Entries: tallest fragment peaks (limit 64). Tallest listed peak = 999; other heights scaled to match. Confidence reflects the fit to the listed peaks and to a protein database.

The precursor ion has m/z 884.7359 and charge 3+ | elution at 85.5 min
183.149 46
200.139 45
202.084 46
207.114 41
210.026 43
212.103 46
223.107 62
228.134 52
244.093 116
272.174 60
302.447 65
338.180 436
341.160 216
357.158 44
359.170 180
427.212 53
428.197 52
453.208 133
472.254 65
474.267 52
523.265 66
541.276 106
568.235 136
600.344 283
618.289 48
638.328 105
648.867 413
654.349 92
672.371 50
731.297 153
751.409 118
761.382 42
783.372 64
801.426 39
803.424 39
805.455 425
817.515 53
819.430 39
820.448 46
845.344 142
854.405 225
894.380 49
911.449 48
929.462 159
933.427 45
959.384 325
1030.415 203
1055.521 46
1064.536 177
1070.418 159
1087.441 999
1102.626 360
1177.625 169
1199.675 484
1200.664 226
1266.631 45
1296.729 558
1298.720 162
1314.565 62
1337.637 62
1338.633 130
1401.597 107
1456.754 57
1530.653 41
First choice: ATWLSLFSSEESNLGANNYDDYR [0.99]
Monoisotopic mass: 2651.1776 Da
Mass error: +3.1 ppm
Explained intensity: 40%
Cleavages seen: 15 of 22
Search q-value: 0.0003
Protein: Vitronectin (VTN, P04004)
Protein's organism: Homo sapiens
Precursor neutral mass: 2651.186 Da
Interpreted peaks:
200.139	internal NL-CO
228.134	internal NL
338.180	y(2)
341.160	b(3)-H2O
359.170	b(3)
453.208	y(3)
472.254	b(4)
541.276	b(5)-H2O
568.235	y(4)
672.371	b(6)
731.297	y(5)
801.426	b(7)-H2O
819.430	b(7)
845.344	y(6)
959.384	y(7)
1030.415	y(8)
1070.418	y(9)-NH3
1087.441	y(9)
1314.565	y(11)
1401.597	y(12)
1530.653	y(13)

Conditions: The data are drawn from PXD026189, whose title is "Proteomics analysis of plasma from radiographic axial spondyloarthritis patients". The sample originates from Homo sapiens. Sample details: material: depleted plasma; treatment: adalimumab; clinical group: axial spondyloarthritis, responder. Digested with trypsin. Run on Q Exactive HF.